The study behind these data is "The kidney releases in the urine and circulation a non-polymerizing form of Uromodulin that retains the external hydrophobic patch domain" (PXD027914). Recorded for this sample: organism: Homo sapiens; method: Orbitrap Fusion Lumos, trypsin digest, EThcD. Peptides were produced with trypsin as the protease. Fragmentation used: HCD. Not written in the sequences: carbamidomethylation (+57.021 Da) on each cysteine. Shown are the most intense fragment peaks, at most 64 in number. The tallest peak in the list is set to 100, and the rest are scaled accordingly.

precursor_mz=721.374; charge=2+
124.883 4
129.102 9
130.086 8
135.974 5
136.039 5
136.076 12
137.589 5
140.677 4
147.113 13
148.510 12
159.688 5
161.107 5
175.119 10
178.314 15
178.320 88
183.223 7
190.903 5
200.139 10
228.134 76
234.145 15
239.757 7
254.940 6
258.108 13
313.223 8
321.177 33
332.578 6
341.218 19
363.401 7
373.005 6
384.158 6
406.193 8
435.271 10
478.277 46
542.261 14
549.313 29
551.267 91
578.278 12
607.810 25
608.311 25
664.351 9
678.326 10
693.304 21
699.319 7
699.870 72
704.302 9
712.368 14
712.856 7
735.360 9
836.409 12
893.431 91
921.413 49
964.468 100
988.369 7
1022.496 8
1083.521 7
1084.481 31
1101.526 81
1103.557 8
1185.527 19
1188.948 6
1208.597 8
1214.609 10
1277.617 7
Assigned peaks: 964.468 y11; 893.431 y10; 551.267 y12++; 1101.526 y12; 228.134 b2; 478.277 b4; 321.177 y3; 549.313 b5; 608.311 y13++ isotope; 607.810 y13++; 341.218 b3; 234.145 y2; 712.368 precursor-H2O++; 542.261 y12-H2O++; 147.113 y1; 836.409 y9; 435.271 int(IIHA); 200.139 a2; 1214.609 y13; 664.351 y14++; 129.102 y1-H2O; 735.360 y8; 1208.597 b13; 130.086 y1-NH3; 1022.496 b11; 313.223 a3; 1103.557 b12-H2O; 712.856 precursor-NH3++; 1083.521 y12-H2O; 1277.617 b14-H2O
Peptide call: (carb)-AIIHAGTGNGSVSSK
Probability: 90%
Could also be: none found
Modified residues: carbamylation on the N-terminus; Molecular formula: C59H100N20O22; Calculated mass: 1440.7321 Da; Explained intensity: 62%; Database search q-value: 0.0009